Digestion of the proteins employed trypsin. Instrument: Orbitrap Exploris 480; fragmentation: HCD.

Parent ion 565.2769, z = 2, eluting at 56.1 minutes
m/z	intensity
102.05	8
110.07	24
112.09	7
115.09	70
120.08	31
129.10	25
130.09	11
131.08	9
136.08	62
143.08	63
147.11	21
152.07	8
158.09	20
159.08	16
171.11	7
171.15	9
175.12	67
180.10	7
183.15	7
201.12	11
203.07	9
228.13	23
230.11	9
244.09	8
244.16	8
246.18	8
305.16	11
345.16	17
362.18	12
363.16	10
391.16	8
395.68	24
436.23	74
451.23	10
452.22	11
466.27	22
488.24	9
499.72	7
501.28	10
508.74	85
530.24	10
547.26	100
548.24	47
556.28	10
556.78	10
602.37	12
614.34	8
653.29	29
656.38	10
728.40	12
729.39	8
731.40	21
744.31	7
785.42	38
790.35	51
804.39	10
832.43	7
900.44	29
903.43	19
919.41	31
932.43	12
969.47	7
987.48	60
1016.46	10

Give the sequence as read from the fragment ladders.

In neutral form, the 2+ precursor at m/z 565.2769 has a mass of 1128.539 Da.

From a start of water plus a proton (19.018), the y ions read from the C-terminal end:
y1 147.11: +128.09 = K
y2 246.18: +99.07 = V
y4 466.27: +220.09 = a gap, perhaps G + Y
y6 728.40: +262.13 = a gap, perhaps V + Y
y7 785.42: +57.02 = G
y8 900.44: +115.02 = D
y9 987.48: +87.04 = S
What is left from the last y ion to MH+: 142.07 = possibly A + A

b ladder, starting at 1.007 for a proton, read from the N-terminus:
b2 143.08: +142.07 = possibly A + A
b3 230.11: +87.03 = S

What the steps support is [142.07 Da]SDG[262.13 Da][220.09 Da]VK; they leave the rest open.

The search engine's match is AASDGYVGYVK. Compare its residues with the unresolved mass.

Gap 142.07 -> AA (142.074)
Gap 262.13 -> YV (262.132)
Gap 220.09 -> GY (220.085)
Calculated mass 1128.545 Da; observed 1128.539 Da.

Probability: 99%
Peak assignments: 115.09 a2, 129.10 y1-H2O, 130.09 y1-NH3, 136.08 Y immonium, 143.08 b2, 147.11 y1, 230.11 b3, 246.18 y2, 466.27 y4, 728.40 y6, 785.42 y7, 900.44 y8, 969.47 y9-H2O, 987.48 y9